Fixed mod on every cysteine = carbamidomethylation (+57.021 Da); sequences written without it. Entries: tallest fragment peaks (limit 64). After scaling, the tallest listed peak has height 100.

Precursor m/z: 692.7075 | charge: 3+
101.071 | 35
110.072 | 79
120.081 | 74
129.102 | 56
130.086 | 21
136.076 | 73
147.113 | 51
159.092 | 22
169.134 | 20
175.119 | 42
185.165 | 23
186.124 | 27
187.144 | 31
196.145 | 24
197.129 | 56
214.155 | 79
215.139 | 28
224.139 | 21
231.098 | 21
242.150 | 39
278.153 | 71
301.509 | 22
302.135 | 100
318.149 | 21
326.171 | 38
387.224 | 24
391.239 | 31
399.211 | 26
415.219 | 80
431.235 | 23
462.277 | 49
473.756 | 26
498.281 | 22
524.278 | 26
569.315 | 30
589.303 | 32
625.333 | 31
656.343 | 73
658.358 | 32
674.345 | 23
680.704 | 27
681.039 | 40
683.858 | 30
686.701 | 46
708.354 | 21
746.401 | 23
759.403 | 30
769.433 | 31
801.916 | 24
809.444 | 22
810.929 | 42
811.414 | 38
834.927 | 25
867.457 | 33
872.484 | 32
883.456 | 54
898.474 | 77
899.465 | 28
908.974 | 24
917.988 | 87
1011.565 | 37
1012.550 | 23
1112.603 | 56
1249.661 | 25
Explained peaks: 175.119 [y1 +R], 399.211 [y3 +HS], 498.281 [y4 +V], 569.315 [y5 +A], 656.343 [y6 +S], 769.433 [y7 +I], 898.474 [y8 +E], 1011.565 [y9 +I], 1112.603 [y10 +T], 1249.661 [y11 +H], 625.333 [y11^2+], 746.401 [y13^2+ +EL], 810.929 [y14^2+ +E], 867.457 [y15^2+ +L], 917.988 [y16^2+ +T], 242.150 [b2 +QL], 801.916 [y14-18^2+], 908.974 [y16-18^2+], 224.139 [b2-18], 326.171 [b3-17], 809.444 [b7-18], 473.756 [b8-18^2+], 524.278 [b9-18^2+], 899.465 [b16-17^2+], 101.071 [a1], 214.155 [a2], 686.701 [precursor-18^3+], 187.144 [int(LT-28)], 197.129 [int(LT-18)], 215.139 [int(LT)], 110.072 [H immonium]
ID: QLTLEELHTIEISAVHSR
Assignment confidence: firm, 99%
Alternative assignments: none close
Modifications: none
Calculated mass: 2075.1011 Da
Mass error: -0.2 ppm
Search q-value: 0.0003
Organism: Gallus gallus

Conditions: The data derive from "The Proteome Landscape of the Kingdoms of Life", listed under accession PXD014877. Conditions of this sample: organism: Gallus gallus; fraction: high-pH fraction 7. Enzyme: trypsin. Mass spectrometer: Q Exactive. Fragmentation method: HCD.